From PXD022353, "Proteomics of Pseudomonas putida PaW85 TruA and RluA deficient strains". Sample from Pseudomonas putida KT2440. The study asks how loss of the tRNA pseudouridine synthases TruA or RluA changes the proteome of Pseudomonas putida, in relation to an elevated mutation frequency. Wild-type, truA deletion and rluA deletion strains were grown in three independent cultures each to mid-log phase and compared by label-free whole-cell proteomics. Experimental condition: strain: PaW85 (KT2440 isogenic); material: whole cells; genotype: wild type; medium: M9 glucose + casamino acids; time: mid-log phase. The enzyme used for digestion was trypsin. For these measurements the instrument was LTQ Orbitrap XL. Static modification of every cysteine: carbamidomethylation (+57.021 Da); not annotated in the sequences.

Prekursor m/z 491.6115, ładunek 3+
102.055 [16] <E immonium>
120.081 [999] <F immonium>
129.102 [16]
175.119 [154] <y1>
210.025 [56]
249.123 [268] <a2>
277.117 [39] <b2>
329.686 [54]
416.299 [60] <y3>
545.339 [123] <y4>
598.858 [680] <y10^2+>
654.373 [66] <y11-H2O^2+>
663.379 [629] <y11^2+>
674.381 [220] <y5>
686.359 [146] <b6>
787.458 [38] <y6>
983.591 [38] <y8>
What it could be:
1) FEGRPVIEELKR (high)
Monoisotopic mass: 1471.8147 Da; Precursor mass error: -1.4 ppm; Protein's organism: Pseudomonas putida; Order not fixed by the main ion series: G3-R4, P5-V6, L10-K11